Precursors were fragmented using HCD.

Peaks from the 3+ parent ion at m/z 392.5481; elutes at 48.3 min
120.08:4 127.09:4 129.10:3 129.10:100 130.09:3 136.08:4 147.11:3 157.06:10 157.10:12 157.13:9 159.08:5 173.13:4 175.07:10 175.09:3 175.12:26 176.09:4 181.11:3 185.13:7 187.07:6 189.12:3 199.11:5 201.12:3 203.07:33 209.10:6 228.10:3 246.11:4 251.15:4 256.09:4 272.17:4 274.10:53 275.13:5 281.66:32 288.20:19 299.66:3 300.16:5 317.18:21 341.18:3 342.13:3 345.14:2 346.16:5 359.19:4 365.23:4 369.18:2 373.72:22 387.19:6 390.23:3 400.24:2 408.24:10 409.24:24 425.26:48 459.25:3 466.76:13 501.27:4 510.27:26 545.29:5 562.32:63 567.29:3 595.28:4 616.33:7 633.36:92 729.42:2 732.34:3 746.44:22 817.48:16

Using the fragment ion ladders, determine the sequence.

The precursor m/z of 392.5481 at charge 3+ translates to a neutral mass of 1174.622 Da.

y ladder as read from the C-terminus, with water plus a proton (19.018) as the base:
y1 175.12: +156.10 = R
y2 288.20: +113.08 = L/I
y3 425.26: +137.06 = H
y4 562.32: +137.06 = H
y5 633.36: +71.04 = A
y6 746.44: +113.08 = L/I
y7 817.48: +71.04 = A
Last y -> MH+ (whole peptide): 358.15 = an unresolved gap

That gives [358.15]ALAHHLR; these steps do not settle the rest. L is written for L/I.

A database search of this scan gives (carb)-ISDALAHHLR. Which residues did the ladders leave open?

358.15: (carb)-ISD, 358.149 by calculation
Peptide mass: 1174.621 Da (calculated).

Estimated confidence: 0.99
Labelled peaks: a(1) = 129.10, y(5) = 633.36, y(4) = 562.32, int. SDA = 274.10, y(3) = 425.26, int. SD = 203.07, y(4) 2+ = 281.66, y(1) = 175.12, y(9) 2+ = 510.27, y(7) 2+ = 409.24, y(6) = 746.44, y(6) 2+ = 373.72, y(5) 2+ = 317.18, y(2) = 288.20, y(7) = 817.48, y(8) 2+ = 466.76, b(1) = 157.10, int. SD-CO = 175.07, y(3)-NH3 = 408.24, int. AL-CO = 157.13, int. AL = 185.13, y(5)-NH3 = 616.33, int. SDAL = 387.19, int. AH = 209.10, int. DA = 187.07, int. DA-CO = 159.08, int. HH = 275.13, int. DAL = 300.16, int. AHH = 346.16, y(4)-NH3 = 545.29, b(9) 2+ = 501.27, int. SDA-H2O = 256.09, int. HL = 251.15, int. AH-CO = 181.11, int. LAHH = 459.25, y(6)-NH3 = 729.42